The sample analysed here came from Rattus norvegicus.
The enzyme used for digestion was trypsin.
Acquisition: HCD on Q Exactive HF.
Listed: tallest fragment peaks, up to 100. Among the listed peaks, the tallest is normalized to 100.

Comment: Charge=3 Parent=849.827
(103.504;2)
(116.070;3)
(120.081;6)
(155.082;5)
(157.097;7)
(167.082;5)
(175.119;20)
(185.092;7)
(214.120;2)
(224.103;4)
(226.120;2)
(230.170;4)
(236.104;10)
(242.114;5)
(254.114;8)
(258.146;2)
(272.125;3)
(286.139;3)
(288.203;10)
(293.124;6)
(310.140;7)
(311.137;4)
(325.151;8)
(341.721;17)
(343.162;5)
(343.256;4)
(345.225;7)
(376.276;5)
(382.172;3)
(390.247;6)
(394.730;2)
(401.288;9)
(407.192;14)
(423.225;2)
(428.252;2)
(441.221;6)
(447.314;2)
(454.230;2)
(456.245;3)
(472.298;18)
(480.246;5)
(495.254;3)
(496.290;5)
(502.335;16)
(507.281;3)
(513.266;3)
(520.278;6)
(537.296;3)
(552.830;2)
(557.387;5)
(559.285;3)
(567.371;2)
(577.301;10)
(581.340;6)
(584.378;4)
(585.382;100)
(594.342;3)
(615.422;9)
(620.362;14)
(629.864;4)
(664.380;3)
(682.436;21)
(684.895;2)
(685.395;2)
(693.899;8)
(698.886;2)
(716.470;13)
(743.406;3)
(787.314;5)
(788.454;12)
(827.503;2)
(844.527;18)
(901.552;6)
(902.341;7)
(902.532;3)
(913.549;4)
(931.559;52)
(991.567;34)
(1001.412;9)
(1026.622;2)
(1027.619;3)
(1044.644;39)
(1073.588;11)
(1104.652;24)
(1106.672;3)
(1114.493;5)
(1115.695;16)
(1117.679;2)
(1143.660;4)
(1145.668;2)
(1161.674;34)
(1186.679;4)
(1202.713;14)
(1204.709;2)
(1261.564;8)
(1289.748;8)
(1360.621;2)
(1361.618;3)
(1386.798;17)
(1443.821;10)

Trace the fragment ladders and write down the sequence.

For precursor m/z 849.827 and charge 3+: neutral mass 2546.459 Da.

y-ion series, C-terminus onward, starting at 19.018 (water plus a proton):
y1 175.119: +156.101 = R
y2 288.203: +113.084 = L/I
y3 401.288: +113.085 = L/I
y4 502.335: +101.047 = T
y5 615.422: +113.087 = L/I
y6 716.470: +101.048 = T
y7 844.527: +128.057 = Q
y8 931.559: +87.032 = S
y9 1044.644: +113.085 = L/I
y11 1202.713: +158.069 = a gap that fits A + S, or G + T (order open)
y12 1289.748: +87.035 = S
y13 1386.798: +97.050 = P
y14 1443.821: +57.023 = G
From the last y ion to the intact peptide (MH+): 1103.65 = residues left unassigned

b ions: N-terminus first, starting mass one proton (1.007):
b1 343.256: +342.249 = L/I with the terminal +229.16
b2 472.298: +129.042 = E
b3 585.382: +113.084 = L/I
b4 682.436: +97.054 = P
b? 991.567: +309.131 = residues left unassigned
b? 1104.652: +113.085 = L/I
b? 1161.674: +57.022 = G

Combined: (tmt)-LELP{309.131}LGPS{158.069}LSQTLTLLR. These steps give only the mass of each gap. I and L are not distinguished.

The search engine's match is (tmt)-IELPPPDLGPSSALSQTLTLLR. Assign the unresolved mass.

- PPD: calculated 309.132, observed 309.131
- SA: calculated 158.069, observed 158.069
The whole peptide comes to 2546.452 Da, against 2546.459 measured.

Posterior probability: 0.99
Peak assignments: 175.119 = y1, 288.203 = y2, 401.288 = y3, 502.335 = y4, 615.422 = y5, 716.470 = y6, 844.527 = y7, 931.559 = y8, 1044.644 = y9, 1202.713 = y11, 1289.748 = y12, 1386.798 = y13, 693.899 = y13^2+, 1443.821 = y14, 343.256 = b1, 472.298 = b2, 585.382 = b3, 682.436 = b4, 991.567 = b7, 1104.652 = b8, 1161.674 = b9, 827.503 = y7-17, 913.549 = y8-18, 1027.619 = y9-17, 684.895 = y13-18^2+, 685.395 = y13-17^2+, 567.371 = b3-18, 1143.660 = b9-18, 557.387 = a3, 155.082 = GP internal, 157.097 = PS-28 internal, 167.082 = PS-18 internal, 185.092 = PS internal, 224.103 = GPS-18 internal, 242.114 = GPS internal, 254.114 = PSS-18 internal, 272.125 = PSS internal, 286.139 = DLG internal, 310.140 = PPD internal, 343.162 = PSSA internal, 407.192 = PPPD internal, 423.225 = PPDL internal, 456.245 = PSSAL internal, 480.246 = PPDLG internal, 520.278 = PPPDL internal, 577.301 = PPPDLG internal, 230.170 = cleaved tag